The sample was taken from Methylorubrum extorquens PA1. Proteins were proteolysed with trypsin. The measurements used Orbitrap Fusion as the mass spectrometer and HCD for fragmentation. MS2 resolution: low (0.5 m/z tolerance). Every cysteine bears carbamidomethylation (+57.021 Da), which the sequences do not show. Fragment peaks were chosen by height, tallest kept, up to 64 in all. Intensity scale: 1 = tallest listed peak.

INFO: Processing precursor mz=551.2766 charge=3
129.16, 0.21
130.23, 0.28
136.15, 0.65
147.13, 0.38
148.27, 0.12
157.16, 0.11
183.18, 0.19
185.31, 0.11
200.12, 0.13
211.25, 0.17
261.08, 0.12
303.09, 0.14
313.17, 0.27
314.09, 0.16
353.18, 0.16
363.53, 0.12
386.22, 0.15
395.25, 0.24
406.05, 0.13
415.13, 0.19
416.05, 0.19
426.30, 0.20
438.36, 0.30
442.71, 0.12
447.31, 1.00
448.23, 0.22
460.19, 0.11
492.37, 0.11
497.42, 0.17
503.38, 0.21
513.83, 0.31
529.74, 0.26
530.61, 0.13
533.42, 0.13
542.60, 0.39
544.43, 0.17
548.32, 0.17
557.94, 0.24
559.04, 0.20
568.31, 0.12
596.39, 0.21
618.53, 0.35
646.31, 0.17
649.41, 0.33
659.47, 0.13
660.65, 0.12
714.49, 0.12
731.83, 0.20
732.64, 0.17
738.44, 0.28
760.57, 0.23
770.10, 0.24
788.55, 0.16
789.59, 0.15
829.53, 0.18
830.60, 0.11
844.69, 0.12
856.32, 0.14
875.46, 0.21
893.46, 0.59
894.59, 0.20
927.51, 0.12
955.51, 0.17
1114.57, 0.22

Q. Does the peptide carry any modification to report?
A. Yes, it is modified: oxidation on M10.

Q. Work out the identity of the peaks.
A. y1-H2O at 129.16; immonium Y at 136.15; y1 at 147.13; a2 at 183.18; b2 at 211.25; y8+++ at 353.18; b5 at 426.30; y7++ at 447.31; y14+++ at 513.83; y4 at 548.32; b7 at 596.39; y5 at 649.41; y14++ at 770.10; y7-H2O at 875.46; y7 at 893.46; y7 isotope at 894.59

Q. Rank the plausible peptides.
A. IPSGAIGYPM(ox)TYTHK (prob. 99%)

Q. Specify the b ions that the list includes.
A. b2, b5 and b7.

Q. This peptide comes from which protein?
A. Methanol dehydrogenase, alpha subunit (mxaF, A0A1P8QPB7), residues 539 to 553; the same sequence is also encoded elsewhere (other genes: 1).

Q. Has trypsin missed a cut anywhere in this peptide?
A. It has none.

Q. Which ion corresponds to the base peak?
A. The peak at m/z 447.31 comes from y7++, that is, the last 7 residues (PMTYTHK), charge 2+.